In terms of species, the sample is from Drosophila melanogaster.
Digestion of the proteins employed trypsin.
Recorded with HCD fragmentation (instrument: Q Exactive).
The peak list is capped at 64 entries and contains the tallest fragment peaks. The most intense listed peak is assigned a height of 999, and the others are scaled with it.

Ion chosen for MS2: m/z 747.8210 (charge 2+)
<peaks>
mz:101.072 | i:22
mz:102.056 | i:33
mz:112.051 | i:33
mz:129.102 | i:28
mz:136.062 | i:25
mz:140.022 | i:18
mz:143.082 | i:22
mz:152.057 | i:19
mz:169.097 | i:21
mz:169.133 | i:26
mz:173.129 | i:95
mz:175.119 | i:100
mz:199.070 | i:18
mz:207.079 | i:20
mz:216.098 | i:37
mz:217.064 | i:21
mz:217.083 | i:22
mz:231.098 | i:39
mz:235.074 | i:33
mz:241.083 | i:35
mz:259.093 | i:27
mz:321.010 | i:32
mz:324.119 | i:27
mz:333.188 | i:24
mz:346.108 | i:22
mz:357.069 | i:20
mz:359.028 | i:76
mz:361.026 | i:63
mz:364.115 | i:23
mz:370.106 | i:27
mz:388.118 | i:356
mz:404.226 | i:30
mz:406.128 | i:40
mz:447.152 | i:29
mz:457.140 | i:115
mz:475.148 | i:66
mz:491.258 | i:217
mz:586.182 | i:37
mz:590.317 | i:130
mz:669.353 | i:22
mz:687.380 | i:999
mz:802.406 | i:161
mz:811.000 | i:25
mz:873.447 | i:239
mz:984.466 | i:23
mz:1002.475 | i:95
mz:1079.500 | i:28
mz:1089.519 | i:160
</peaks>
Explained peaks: y6 at 687.380; b3-H2O at 388.118; y8 at 873.447; y4 at 491.258; y7 at 802.406; y10 at 1089.519; y1 at 175.119; b4-H2O at 475.148; b3 at 406.128; a2 at 231.098; b2-H2O at 241.083; a1 at 102.056; int(M(ox)S) at 235.074; y3 at 404.226; b2 at 259.093; int(SE) at 217.083; immonium Q at 101.072; int(M(ox)S-H2O) at 217.064; int(M(ox)S-CO) at 207.079; int(SE-H2O) at 199.070
Match: EEM(ox)SEADPVSTQR
Conf.: 99%
Modified residues: oxidation on M3 | Theoretical neutral mass: 1493.6304 Da | Mass error: -2.0 ppm | Matched intensity: 70% | Bonds covered: 8 of 12 | Measured neutral mass: 1493.627 Da | Order not fixed by the main ion series: S4-E5, P8-V9, T11-Q12